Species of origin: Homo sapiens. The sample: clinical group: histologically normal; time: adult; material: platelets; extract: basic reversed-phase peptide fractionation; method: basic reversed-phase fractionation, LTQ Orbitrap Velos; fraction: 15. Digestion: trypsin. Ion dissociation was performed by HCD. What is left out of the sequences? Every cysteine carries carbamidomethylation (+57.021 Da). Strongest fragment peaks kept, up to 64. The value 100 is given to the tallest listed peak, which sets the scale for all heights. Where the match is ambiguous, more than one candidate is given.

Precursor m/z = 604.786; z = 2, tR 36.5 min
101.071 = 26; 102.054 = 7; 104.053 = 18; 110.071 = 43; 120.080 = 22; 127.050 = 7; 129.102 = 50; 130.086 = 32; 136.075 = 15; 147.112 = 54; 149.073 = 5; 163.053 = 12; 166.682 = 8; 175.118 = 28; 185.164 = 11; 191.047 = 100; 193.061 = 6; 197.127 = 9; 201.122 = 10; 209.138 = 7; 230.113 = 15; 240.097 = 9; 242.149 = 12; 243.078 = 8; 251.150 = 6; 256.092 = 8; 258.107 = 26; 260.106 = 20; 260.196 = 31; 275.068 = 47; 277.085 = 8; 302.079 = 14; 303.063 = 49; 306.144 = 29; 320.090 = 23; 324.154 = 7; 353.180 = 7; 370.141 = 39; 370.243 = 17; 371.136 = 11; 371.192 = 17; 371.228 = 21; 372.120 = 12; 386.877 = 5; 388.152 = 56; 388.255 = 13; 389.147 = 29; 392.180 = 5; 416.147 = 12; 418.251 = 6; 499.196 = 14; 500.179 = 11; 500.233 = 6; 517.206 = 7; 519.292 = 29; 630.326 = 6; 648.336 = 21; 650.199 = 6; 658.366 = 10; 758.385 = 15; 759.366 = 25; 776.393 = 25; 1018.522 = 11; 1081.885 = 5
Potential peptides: {"[Carbamyl]-M[Oxidation]EIQEMQLK": "low, 50%", "[Carbamyl]-M[Oxidation]ELQEMQLK": "low, 50%"}
The I/L forms fit the peaks equally well.
Observed mass: 1207.557 Da
Annotation (first sequence): 147.112 -> y1, 260.196 -> y2, 388.255 -> y3, 519.292 -> y4, 648.336 -> y5, 776.393 -> y6, 1018.522 -> y8, 191.047 -> b1, 320.090 -> b2, 129.102 -> y1-H2O, 130.086 -> y1-NH3, 370.243 -> y3-H2O, 371.228 -> y3-NH3, 630.326 -> y5-H2O, 758.385 -> y6-H2O, 759.366 -> y6-NH3, 256.092 -> b2-CH4SO, 302.079 -> b2-H2O, 163.053 -> a1, 353.180 -> EIQ-H2O internal, 371.136 -> QEM-H2O internal, 371.192 -> EIQ internal, 389.147 -> QEM internal, 500.233 -> EIQE internal, 517.206 -> QEMQ internal, 101.071 -> Q immonium, 102.054 -> E immonium, 104.053 -> M immonium